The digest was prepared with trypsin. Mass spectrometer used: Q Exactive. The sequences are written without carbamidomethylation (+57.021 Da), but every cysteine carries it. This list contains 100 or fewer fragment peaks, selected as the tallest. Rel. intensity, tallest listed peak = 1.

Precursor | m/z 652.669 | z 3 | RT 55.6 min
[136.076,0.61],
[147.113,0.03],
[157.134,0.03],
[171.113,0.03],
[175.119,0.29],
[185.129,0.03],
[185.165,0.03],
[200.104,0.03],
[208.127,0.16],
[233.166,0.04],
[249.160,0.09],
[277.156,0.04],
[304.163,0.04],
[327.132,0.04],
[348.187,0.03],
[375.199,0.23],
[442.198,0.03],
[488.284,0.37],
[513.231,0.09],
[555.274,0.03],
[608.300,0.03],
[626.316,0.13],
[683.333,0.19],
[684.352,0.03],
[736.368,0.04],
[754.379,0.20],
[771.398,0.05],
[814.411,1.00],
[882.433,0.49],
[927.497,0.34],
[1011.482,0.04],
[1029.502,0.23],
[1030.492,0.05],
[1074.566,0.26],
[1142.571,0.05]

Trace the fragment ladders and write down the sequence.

Precursor m/z 652.669 at 3+ works out to 1954.985 Da neutral mass.

The y series is read from the C-terminus and starts from water plus a proton (19.018):
y1 175.119: +156.101 = R
y2 304.163: +129.044 = E
y3 375.199: +71.036 = A
y4 488.284: +113.085 = L/I
y6 814.411: +326.127 = possibly Y + Y
y7 927.497: +113.086 = L/I
y8 1074.566: +147.069 = F
Whole peptide (MH+) minus the last y ion: 881.43 = a stretch of undetermined residues

b ladder, read from the N-terminal end, beginning with a proton (1.007):
b 513.231: +512.224 = a stretch of undetermined residues
b 626.316: +113.085 = L/I
b 683.333: +57.017 = G
b 754.379: +71.046 = A
b 882.433: +128.054 = Q
b 1029.502: +147.069 = F

What the steps support is <512.224>LGAQFL<326.127>LAER; they leave the rest open. L stands for leucine or isoleucine, which have the same mass.

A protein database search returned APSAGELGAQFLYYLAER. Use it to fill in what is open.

512.224 Da is APSAGE, whose residues add up to 512.223.
326.127 Da is YY, whose residues add up to 326.127.
Its calculated mass is 1954.979 Da, and the precursor gives 1954.985.

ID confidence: high
Annotation: 136.076 [imm. Y] | 157.134 [int. LA-CO] | 171.113 [int. LG] | 175.119 [y1] | 185.129 [int. LA] | 200.104 [int. AQ] | 249.160 [int. LY-CO] | 277.156 [int. LY] | 304.163 [y2] | 327.132 [int. YY] | 375.199 [y3] | 488.284 [y4] | 513.231 [b6] | 555.274 [int. PSAGEL] | 608.300 [b7-H2O] | 626.316 [b7] | 683.333 [b8] | 736.368 [b9-H2O] | 754.379 [b9] | 814.411 [y6] | 882.433 [b10] | 927.497 [y7] | 1029.502 [b11] | 1074.566 [y8]